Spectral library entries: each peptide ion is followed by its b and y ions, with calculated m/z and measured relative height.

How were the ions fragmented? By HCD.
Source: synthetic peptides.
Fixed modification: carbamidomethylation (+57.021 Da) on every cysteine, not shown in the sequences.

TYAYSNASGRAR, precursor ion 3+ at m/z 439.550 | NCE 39
[175.119,232] "y1+"
[246.156,49] "y2+"
[265.118,210] "b2+"
[273.659,30] "y5++"
[309.178,38] "y6++"
[336.155,17] "b3+"
[366.199,108] "y7++"
[409.715,383] "y8++"
[459.279,26] "y4+"
[491.247,461] "y9++"
[526.765,1000] "y10++"
[546.311,75] "y5+"
[608.297,99] "y11++"
[617.348,59] "y6+"
[731.391,58] "y7+"
[818.423,112] "y8+"

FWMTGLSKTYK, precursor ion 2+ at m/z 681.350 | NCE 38
[147.113,214] "y1+"
[310.176,145] "y2+"
[334.155,1000] "b2+"
[411.224,237] "y3+"
[539.319,168] "y4+"
[626.351,256] "y5+"
[739.435,94] "y6+"
[796.456,314] "y7+"
[897.504,558] "y8+"
[1028.544,540] "y9+"

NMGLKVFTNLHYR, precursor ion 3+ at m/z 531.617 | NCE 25
[175.119,35] "y1+"
[238.124,40] "y3++"
[246.091,163] "b2+"
[294.666,29] "y4++"
[303.112,61] "b3+"
[338.182,57] "y2+"
[351.688,27] "y5++"
[402.212,38] "y6++"
[416.196,24] "b4+"
[446.241,10] "b8++"
[475.241,188] "y3+"
[475.746,58] "y7++"
[503.263,24] "b9++"
[525.280,140] "y8++"
[544.291,5] "b5+"
[559.805,8] "b10++"
[588.325,49] "y4+"
[589.327,178] "y9++"
[628.334,25] "b11++"
[643.360,15] "b6+"
[645.870,63] "y10++"
[674.380,1000] "y11++"
[702.368,74] "y5+"
[709.866,9] "b12++"
[739.900,119] "y12++"
[790.428,20] "b7+"
[803.416,43] "y6+"
[891.476,17] "b8+"
[950.484,58] "y7+"
[1005.519,32] "b9+"
[1049.553,31] "y8+"
[1118.603,9] "b10+"

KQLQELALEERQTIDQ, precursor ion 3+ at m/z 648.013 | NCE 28
[147.076,625] "y1+"
[262.103,307] "y2+"
[370.245,28] "b3+"
[370.719,47] "b6++"
[375.187,26] "y3+"
[406.237,80] "b7++"
[627.346,167] "b5+"
[669.872,101] "b11++"
[733.902,165] "b12++"
[740.430,90] "b6+"
[784.426,541] "b13++"
[811.467,254] "b7+"
[840.968,640] "b14++"
[889.437,109] "y7+"
[898.481,1000] "b15++"
[907.468,43] "y15++"
[924.551,55] "b8+"
[1018.480,63] "y8+"
[1131.564,46] "y9+"

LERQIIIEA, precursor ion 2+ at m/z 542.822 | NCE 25
[219.098,249] "y2+"
[243.134,233] "b2+"
[320.692,55] "b5++"
[332.182,173] "y3+"
[377.235,263] "b6++"
[399.235,12] "b3+"
[433.777,152] "b7++"
[445.266,20] "y4+"
[498.298,138] "b8++"
[527.294,22] "b4+"
[640.378,263] "b5+"
[753.462,916] "b6+"
[842.509,17] "y7+"
[866.546,1000] "b7+"
[971.552,10] "y8+"
[995.588,65] "b8+"